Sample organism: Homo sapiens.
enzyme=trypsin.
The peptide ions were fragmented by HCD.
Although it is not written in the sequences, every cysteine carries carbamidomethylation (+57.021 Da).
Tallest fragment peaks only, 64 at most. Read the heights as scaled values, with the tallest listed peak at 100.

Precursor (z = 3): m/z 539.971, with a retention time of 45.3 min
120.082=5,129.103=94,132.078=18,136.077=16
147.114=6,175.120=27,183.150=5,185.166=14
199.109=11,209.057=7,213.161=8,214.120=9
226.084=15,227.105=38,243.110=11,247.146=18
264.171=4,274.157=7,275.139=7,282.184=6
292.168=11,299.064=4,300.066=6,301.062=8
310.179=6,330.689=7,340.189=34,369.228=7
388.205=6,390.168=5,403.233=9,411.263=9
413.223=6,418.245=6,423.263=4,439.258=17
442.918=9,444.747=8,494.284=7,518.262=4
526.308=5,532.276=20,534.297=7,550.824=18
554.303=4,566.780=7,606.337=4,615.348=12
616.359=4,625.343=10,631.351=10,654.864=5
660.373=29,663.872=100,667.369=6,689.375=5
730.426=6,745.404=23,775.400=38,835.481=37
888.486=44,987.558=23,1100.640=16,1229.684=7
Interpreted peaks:
y1: 175.120
y3: 403.233
y4: 532.276
y5: 660.373
y5(2+): 330.689
y6: 775.400
y6(2+): 388.205
y7: 888.486
y7(2+): 444.747
y8: 987.558
y8(2+): 494.284
y9: 1100.640
y9(2+): 550.824
y10: 1229.684
y10(2+): 615.348
y11(2+): 663.872
y11(3+): 442.918
y12(2+): 745.404
b2: 292.168
b4: 518.262
b5: 631.351
b6: 730.426
y10-18(2+): 606.337
y11-18(2+): 654.864
b2-18: 274.157
b2-17: 275.139
a2: 264.171
p-17(3+): 534.297
LV-28 internal: 185.166
PE-28 internal: 199.109
LV internal: 213.161
PE internal: 227.105
PEL internal: 340.189
YPE internal: 390.168
PELV internal: 439.258
PELVLD internal: 667.369
imm(Y): 136.077
Top candidate: KYPELVLDKELDR 99%
Modifications: none | Monoisotopic mass: 1616.8774 Da | Intensity explained: 66% | Backbone bonds with an ion: 11 of 12 | Source protein: Protocadherin beta-16 (PCDHB16, Q9NRJ7) | Species: Homo sapiens | Order not shown by the fragments: L11-D12